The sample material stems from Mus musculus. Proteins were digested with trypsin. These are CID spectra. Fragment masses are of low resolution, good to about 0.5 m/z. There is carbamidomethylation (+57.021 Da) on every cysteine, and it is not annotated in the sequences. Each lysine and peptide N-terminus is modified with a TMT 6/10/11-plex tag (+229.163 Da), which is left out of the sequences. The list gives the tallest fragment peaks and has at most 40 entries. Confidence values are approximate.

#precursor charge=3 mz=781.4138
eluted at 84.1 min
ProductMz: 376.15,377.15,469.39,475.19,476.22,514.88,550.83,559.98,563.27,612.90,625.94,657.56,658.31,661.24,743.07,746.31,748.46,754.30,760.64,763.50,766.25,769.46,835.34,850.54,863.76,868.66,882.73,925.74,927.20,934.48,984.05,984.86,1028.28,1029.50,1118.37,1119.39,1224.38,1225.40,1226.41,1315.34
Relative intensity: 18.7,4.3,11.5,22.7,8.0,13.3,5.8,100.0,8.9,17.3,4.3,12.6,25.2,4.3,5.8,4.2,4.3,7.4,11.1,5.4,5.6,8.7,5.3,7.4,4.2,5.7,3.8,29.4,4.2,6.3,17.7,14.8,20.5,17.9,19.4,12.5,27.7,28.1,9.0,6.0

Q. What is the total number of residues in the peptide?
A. 16 residues in total.

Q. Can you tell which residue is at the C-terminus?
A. K = lysine.

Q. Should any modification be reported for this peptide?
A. The answer is no.

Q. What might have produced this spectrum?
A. QTFYCVPVPGESSWVK
Reliability: 99%

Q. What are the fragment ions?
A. 376.15 (y1+) | 377.15 (y1+ isotope) | 475.19 (y2+) | 476.22 (y2+ isotope) | 514.88 (b6++) | 550.83 (y8-H2O++) | 559.98 (y8++) | 563.27 (b7++) | 612.90 (b8++) | 658.31 (y10++) | 748.46 (y4+) | 754.30 (b11++) | 769.46 (b4+) | 835.34 (y5+) | 868.66 (y13++) | 925.74 (b14-H2O++ or b14-NH3++) | 934.48 (b14++) | 984.05 (b15++ or y15-H2O++) | 1028.28 (b6+) | 1118.37 (y8+) | 1119.39 (y8+ isotope) | 1224.38 (b8+)

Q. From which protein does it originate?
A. Mini-chromosome maintenance complex-binding protein (Mcmbp, Q8R3C0), residues 127 to 142.

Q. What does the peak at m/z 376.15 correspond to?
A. m/z: 376.15 | Ion: y1+ | Description: the last residue (K), charge 1+

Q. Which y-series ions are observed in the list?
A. y1, y2, y4, y5, y8, y10 and y13.